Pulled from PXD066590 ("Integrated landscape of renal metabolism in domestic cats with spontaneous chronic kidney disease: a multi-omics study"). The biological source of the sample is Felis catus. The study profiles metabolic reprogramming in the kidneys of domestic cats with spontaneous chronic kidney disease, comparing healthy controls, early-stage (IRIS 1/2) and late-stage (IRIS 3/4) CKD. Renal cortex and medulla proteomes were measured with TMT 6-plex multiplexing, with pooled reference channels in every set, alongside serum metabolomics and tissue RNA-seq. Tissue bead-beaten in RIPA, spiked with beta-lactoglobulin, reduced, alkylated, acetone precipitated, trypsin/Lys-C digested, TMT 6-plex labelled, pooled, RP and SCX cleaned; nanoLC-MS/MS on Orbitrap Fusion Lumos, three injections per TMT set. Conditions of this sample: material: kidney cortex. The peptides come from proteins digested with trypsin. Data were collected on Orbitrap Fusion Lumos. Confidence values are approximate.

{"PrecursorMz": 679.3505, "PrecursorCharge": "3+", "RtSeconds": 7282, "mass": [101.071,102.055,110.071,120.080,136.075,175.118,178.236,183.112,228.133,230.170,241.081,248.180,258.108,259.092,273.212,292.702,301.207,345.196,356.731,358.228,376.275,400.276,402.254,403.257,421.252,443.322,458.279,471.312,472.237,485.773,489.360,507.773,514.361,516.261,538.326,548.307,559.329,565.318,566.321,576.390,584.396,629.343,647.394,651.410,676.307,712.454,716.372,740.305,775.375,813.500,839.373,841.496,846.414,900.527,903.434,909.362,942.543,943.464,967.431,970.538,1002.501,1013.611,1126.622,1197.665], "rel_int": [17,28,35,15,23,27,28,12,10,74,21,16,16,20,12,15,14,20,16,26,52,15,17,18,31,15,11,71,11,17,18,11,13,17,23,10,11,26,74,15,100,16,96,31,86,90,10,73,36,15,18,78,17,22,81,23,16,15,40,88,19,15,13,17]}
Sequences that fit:
1) [TMT6plex]-QLLQEEVGAVGMETM[Oxidation]R | 55%
2) [TMT6plex]-QLLQEEVGAVGM[Oxidation]ETMR | 45%
Too few site-determining ions to place the modification firmly.
Protein: D-lactate dehydrogenase (cytochrome) (LDHD, A0ABI7W2B1); Residues: 587-602; Neutral mass: 2035.030 Da
Assignments for the first candidate:
mz,ion
584.40,b3
712.45,b4
970.54,b6
676.31,y6-CH4SO
903.43,y9-CH4SO
841.50,b5
230.17,intact tag
740.31,y6
471.31,b2
967.43,y9
775.38,y7-CH4SO
102.06,imm. E
175.12,y1
358.23,b1
1002.50,y10-CH4SO
839.37,y7
846.41,y8-CH4SO
101.07,imm. Q
1197.67,b9
942.54,a6
443.32,a2
813.50,a5
1126.62,b8
228.13,internal VGA